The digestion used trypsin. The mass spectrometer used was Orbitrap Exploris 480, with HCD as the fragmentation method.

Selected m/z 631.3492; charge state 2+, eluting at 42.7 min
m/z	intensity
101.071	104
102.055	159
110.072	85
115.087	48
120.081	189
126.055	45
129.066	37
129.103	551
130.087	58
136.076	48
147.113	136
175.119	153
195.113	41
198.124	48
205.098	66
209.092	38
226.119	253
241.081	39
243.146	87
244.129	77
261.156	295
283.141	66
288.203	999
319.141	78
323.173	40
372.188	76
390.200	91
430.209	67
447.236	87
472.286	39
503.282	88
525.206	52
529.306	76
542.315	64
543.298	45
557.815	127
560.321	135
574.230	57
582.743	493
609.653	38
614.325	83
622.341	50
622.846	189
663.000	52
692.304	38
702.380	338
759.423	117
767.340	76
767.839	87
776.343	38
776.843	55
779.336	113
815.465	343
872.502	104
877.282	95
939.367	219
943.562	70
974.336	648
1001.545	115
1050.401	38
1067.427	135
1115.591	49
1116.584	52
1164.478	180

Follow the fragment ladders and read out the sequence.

The precursor, m/z 631.3492 with charge state 2+, has neutral mass 1260.684 Da.

The y ions, taken from the C-terminus, build up from water plus a proton (19.018):
y1 147.113: +128.095 = K
y2 261.156: +114.043 = N
y3 390.200: +129.044 = E
y4 503.282: +113.082 = L/I
y6 702.380: +199.098 = a gap that may be A + Q (this step gives no order)
y7 815.465: +113.085 = L/I
y8 943.562: +128.097 = K
Remainder from the last y ion to MH+: 318.13 = a stretch that the mass alone does not identify

The b-ion series, read from the N-terminus, with a start of 1.007 (one proton):
b2 205.098: +204.091 = a gap that may be F + G (this step gives no order)
b3 319.141: +114.043 = N
b4 447.236: +128.095 = K
b5 560.321: +113.085 = L/I
b7 759.423: +199.102 = a gap that may be A + Q (this step gives no order)
b8 872.502: +113.079 = L/I
b9 1001.545: +129.043 = E
b10 1115.591: +114.046 = N
The last b ion falls 128.09 short of MH+ minus water, which corresponds to K

Sequence with mass gaps: {204.091}NKL{199.102}LENK. L is written for L/I.

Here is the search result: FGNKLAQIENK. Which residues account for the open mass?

204.091 Da is FG, whose residues add up to 204.090.
199.102 Da is AQ, whose residues add up to 199.096.
The peptide's calculated mass is 1260.683 Da.

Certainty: 0.99
Fragment ions: [(101.071, "Q immonium"), (102.055, "E immonium"), (120.081, "F immonium"), (129.103, "y1-18"), (130.087, "y1-17"), (147.113, "y1"), (205.098, "b2"), (243.146, "y2-18"), (244.129, "y2-17"), (261.156, "y2"), (319.141, "b3"), (372.188, "y3-18"), (390.200, "y3"), (430.209, "b4-17"), (447.236, "b4"), (472.286, "y8(2+)"), (503.282, "y4"), (529.306, "y9(2+)"), (542.315, "b5-18"), (543.298, "b5-17"), (557.815, "y10(2+)"), (560.321, "b5"), (622.341, "prec-18(2+)"), (702.380, "y6"), (759.423, "b7"), (815.465, "y7"), (872.502, "b8"), (943.562, "y8"), (1001.545, "b9"), (1115.591, "b10")]